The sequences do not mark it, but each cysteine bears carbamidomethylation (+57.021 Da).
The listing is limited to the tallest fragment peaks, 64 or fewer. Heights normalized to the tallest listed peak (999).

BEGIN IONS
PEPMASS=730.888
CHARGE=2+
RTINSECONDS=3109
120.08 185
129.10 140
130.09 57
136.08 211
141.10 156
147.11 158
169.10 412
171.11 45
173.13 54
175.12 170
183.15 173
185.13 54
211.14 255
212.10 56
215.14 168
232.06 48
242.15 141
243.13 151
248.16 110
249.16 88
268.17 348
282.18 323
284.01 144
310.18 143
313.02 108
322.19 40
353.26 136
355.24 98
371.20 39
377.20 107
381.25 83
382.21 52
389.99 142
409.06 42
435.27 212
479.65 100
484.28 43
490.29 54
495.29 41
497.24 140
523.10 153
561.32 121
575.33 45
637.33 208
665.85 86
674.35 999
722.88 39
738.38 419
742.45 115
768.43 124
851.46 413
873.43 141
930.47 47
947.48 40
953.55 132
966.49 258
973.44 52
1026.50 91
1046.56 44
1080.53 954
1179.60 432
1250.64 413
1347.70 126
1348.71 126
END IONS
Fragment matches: 175.12 [y1 +R], 322.19 [y2 +F], 435.27 [y3 +L], 637.33 [y5 +SD], 738.38 [y6 +T], 851.46 [y7 +L], 966.49 [y8 +D], 1080.53 [y9 +N], 1179.60 [y10 +V], 1250.64 [y11 +A], 1347.70 [y12 +P], 674.35 [y12++], 211.14 [b2 +IP], 282.18 [b3 +A], 381.25 [b4 +V], 495.29 [b5 +N], 1026.50 [b10], 183.15 [a2], 353.26 [a4], 141.10 [PA-CO internal], 169.10 [PA internal], 171.11 [AV internal], 215.14 [LT internal], 268.17 [PAV internal], 382.21 [PAVN internal], 497.24 [PAVND internal], 120.08 [F immonium], 1348.71 [y12 isotope]
ID: IPAVNDLTSDLFR (prob. 99%)
Calculated monoisotopic mass: 1459.7671 Da; Backbone bonds with an ion: 11 of 12; From protein: HAUS augmin-like complex subunit 1 (HAUS1, Q96CS2); Residues: 116-128; Taxon: Homo sapiens; Order not fixed by the main ion series: S9-D10

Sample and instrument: The material is from Homo sapiens. Spectra were acquired by HCD fragmentation.